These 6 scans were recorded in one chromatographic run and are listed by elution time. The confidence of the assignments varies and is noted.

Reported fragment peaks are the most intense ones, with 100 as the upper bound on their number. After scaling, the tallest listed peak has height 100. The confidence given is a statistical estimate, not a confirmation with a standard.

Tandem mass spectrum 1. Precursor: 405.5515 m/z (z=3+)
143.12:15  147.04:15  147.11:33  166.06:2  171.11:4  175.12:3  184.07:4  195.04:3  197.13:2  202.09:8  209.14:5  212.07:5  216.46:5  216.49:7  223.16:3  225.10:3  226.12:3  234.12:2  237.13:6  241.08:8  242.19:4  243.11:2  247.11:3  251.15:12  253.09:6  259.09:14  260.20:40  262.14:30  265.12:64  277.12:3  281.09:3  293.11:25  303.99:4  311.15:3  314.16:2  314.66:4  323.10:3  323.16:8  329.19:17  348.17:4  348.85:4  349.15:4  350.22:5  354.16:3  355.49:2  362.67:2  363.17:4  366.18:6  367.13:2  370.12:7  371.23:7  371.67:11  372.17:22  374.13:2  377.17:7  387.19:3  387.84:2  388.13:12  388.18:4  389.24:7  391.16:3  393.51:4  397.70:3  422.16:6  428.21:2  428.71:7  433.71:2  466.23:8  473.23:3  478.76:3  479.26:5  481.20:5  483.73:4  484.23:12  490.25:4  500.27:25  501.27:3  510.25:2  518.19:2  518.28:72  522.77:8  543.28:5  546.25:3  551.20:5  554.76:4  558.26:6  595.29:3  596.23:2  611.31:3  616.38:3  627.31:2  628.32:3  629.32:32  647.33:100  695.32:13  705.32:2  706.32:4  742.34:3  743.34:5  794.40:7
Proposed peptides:
1. AVLHVHGGN[Deamidated]GPR - moderate, 75%
Identified fragments: y3 = 329.19 | a2 = 143.12 | y7 = 695.32 | y9 2+ = 466.23 | y10 2+ = 522.77 | y8 = 794.40 | y6 = 558.26 | b2 = 171.11 | y10 3+ = 348.85 | y7 2+ = 348.17 | y9 3+ = 311.15 | y1 = 175.12 | y8 2+ = 397.70

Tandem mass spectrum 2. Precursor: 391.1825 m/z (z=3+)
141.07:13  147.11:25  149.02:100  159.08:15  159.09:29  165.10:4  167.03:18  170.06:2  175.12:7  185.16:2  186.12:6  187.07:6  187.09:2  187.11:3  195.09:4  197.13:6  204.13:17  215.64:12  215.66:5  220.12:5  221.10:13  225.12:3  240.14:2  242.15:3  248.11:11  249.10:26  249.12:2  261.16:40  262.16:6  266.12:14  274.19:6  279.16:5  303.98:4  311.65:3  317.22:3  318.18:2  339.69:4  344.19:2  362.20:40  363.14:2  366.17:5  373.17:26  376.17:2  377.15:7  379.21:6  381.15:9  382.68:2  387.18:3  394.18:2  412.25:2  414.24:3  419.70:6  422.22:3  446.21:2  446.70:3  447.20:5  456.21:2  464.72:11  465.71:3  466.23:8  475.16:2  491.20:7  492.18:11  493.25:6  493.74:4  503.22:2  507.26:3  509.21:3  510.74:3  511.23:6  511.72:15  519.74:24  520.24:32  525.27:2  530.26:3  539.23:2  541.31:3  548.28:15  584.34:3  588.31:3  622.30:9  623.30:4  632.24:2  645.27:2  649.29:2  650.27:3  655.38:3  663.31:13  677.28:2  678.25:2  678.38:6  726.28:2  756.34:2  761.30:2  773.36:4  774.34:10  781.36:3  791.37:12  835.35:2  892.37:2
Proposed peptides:
1. GEFC[Carbamidomethyl]HSHGIK - weak, 60%
2. GEFC[Carbamidomethyl]HSHIGK - very weak, 5%
Identified fragments (top candidate): y1 = 147.11 | a2 = 159.08 | y8 2+ = 493.25 | y6 = 678.38 | b2 = 187.07 | y7 2+ = 419.70 | y6 2+ = 339.69 | y3 = 317.22 | y5 = 541.31

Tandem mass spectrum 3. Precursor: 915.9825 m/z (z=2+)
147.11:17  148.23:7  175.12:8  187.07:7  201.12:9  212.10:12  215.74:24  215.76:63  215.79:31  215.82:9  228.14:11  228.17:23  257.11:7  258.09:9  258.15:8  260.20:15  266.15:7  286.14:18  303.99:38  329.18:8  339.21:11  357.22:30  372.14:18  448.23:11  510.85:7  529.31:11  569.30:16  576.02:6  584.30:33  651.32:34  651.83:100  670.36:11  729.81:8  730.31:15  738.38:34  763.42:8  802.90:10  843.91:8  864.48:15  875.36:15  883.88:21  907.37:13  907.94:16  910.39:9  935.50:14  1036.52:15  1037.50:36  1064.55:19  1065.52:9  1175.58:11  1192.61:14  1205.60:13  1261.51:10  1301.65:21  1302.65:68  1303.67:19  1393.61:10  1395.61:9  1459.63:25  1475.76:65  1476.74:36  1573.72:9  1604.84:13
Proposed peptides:
1. SLVQTPPAPPGDTPPEAR selected as M+1 - weak, 60%
2. RTNRPGISTTDRGFPR - very weak, 5%
Identified fragments (top candidate): y13 2+ iso1 = 651.83 | y13 iso1 = 1302.65 | y13 2+ = 651.32 | y13 = 1301.65 | y5 = 569.30 | y10 = 1036.52 | b5 = 529.31 | y6 = 670.36 | b2 = 201.12 | y1 = 175.12

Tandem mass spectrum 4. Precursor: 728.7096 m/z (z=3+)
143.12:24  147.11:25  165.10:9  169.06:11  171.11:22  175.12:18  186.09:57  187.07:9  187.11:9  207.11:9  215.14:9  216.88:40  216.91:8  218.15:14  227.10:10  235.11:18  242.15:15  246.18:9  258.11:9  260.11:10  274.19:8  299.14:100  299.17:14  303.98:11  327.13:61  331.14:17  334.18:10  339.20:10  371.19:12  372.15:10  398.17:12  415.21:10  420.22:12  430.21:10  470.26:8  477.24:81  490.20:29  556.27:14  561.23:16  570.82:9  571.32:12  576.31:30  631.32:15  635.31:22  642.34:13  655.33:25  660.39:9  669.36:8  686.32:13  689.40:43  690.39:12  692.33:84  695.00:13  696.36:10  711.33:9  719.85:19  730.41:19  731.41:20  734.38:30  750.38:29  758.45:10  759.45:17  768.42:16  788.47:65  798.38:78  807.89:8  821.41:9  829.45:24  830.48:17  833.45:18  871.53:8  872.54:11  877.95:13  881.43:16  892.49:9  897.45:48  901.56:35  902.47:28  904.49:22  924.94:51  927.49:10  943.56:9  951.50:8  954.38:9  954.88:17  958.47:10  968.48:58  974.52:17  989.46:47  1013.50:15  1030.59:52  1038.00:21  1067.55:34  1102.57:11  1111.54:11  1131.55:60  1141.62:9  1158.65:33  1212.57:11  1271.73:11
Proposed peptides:
1. AVC[Carbamidomethyl]VLK[Carboxymethyl]GDGPVQGTIHFEAK - moderate, 70%
Identified fragments: y8 = 902.47 | y1 = 147.11 | a2 = 143.12 | b2 = 171.11 | y14-NH3 2+ = 719.85 | b3 = 331.14 | y9-NH3 = 1013.50 | y5 = 631.32 | y2 = 218.15 | y16 2+ = 877.95 | y12 2+ = 642.34 | b4 = 430.21 | b9 = 958.47 | y17 2+ = 927.49 | y15 2+ = 821.41

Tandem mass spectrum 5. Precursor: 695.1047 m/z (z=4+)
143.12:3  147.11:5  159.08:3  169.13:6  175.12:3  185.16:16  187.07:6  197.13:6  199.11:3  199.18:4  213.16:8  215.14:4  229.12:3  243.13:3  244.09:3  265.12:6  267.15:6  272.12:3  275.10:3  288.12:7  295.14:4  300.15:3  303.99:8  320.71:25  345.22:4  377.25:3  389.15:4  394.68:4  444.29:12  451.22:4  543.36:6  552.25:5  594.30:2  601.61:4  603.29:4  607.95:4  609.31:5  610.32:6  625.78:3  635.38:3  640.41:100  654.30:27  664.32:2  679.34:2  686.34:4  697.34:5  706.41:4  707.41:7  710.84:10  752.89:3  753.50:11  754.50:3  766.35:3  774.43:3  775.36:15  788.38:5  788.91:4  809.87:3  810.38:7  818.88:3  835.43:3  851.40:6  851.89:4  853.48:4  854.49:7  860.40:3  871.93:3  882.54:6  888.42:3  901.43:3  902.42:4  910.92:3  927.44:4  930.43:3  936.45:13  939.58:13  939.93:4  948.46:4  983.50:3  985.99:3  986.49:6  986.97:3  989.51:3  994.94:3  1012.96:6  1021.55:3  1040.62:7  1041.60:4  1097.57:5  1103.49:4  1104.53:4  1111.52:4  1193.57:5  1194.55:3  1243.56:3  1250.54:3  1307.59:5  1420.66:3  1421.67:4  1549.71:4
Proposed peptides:
1. K[Carboxymethyl]TFSHELSDFGLESTTGEIPVVAVR - moderate, 65%
Identified fragments: y6 = 640.41 | b11 2+ = 654.30 | y6 2+ = 320.71 | b13 2+ = 775.36 | y4 = 444.29 | y7 = 753.50 | b12 2+ = 710.84 | int. TGE = 288.12 | y10 = 1040.62 | int. PV-CO = 169.13 | int. GE = 187.07 | int. PV = 197.13 | b18 2+ = 1012.96 | y5 = 543.36 | y8 = 882.54 | b11 = 1307.59 | b9 2+ = 552.25 | b7 2+ = 451.22 | b6 2+ = 394.68 | b17-NH3 2+ = 939.93 | y3 = 345.22 | b13 = 1549.71 | b12 iso1 = 1421.67 | b9 = 1103.49 | int. EL-CO = 215.14 | b7 = 901.43 | int. TG = 159.08 | b10 2+ = 625.78 | b14-H2O 2+ = 809.87 | b15-H2O 2+ = 860.40 | int. EL = 243.13 | y7 2+ = 377.25 | b13-H2O 2+ = 766.35 | b16-H2O 2+ = 910.92 | int. GLE = 300.15 | b12 = 1420.66 | b14 2+ = 818.88 | y1 = 175.12

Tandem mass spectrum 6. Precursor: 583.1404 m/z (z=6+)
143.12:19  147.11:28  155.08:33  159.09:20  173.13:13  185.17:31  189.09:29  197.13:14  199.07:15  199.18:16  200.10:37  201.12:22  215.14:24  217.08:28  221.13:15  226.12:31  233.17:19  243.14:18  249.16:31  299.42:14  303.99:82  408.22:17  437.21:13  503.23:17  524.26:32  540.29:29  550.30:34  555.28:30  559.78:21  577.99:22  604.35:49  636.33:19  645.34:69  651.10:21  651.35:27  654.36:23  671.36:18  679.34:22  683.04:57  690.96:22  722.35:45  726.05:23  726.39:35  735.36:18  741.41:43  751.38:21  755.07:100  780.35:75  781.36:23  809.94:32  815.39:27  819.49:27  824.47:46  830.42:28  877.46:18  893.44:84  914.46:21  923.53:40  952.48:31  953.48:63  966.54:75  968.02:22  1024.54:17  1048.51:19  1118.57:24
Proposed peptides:
1. AVEHLDDLPGALSELSDLHAHK[Carboxymethyl]LRVDPVNFK - moderate, 65%
Identified fragments: y19 3+ = 755.07 | b8 = 893.44 | b7 = 780.35 | y16 3+ = 645.34 | y17 3+ = 683.04 | y5 = 604.35 | y12 2+ = 741.41 | y18 3+ iso1 = 726.39 | b5 = 550.30 | b10 2+ = 524.26 | y13 2+ = 809.94 | int. PGA = 226.12 | int. PGALSE = 555.28 | y1 = 147.11 | y18 3+ = 726.05 | y14 3+ = 577.99 | b11 2+ = 559.78 | a2 = 143.12 | y3 = 408.22 | b4 = 437.21

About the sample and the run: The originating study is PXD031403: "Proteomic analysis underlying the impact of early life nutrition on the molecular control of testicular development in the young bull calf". Sample species: Bos taurus. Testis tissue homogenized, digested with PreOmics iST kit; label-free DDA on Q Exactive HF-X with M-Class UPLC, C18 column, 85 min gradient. Experimental condition: material: testes parenchyma. Proteolytic enzyme: trypsin. The experiment used HCD for fragmentation.